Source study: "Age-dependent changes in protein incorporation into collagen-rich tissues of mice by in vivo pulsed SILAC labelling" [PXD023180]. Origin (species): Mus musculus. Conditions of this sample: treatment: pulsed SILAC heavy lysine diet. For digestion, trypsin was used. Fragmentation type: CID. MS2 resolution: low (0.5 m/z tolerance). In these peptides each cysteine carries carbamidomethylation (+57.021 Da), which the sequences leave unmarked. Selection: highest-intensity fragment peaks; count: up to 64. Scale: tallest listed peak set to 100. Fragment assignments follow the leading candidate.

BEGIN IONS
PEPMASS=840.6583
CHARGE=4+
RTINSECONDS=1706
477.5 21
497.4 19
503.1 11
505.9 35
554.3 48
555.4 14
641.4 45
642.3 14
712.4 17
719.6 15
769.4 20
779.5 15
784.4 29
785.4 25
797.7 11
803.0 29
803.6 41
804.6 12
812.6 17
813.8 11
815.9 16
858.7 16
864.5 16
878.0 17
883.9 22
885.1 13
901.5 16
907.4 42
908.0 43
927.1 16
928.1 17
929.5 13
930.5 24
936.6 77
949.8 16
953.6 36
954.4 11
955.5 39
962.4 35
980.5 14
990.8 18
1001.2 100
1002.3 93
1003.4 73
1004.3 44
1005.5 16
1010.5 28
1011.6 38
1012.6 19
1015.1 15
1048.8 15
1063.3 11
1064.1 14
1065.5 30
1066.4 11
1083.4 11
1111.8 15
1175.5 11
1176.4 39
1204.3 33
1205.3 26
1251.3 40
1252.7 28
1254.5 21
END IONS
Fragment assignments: y5 497.4; y6 +G 554.3; y7 +S 641.4; y8 +A 712.4; y9 +G 769.4; y11 +PS 953.6; y11^2 477.5; y12 +G 1010.5; y12^2 505.9; y16^2 719.6; y28^2 1254.5; y34^3 1064.1; b20^2 962.4; b23^2 +P[+15.9949]GE 1111.8; b24^2 +Q 1175.5; b25^2 +G 1204.3; b26^2 +P 1252.7; b29^3 +SGA 907.4; b31^3 +SG 955.5; b10-NH3 980.5; y6 iso1 555.4; y7 iso1 642.3; y11 iso1 954.4
Match: GIKGHRGFSGLQGP[+15.9949]P[+15.9949]GSP[+15.9949]GSP[+15.9949]GEQGPSGASGPAGPR
Match probability: 25%
Other possibilities: none close
Measured neutral mass: 3358.604 Da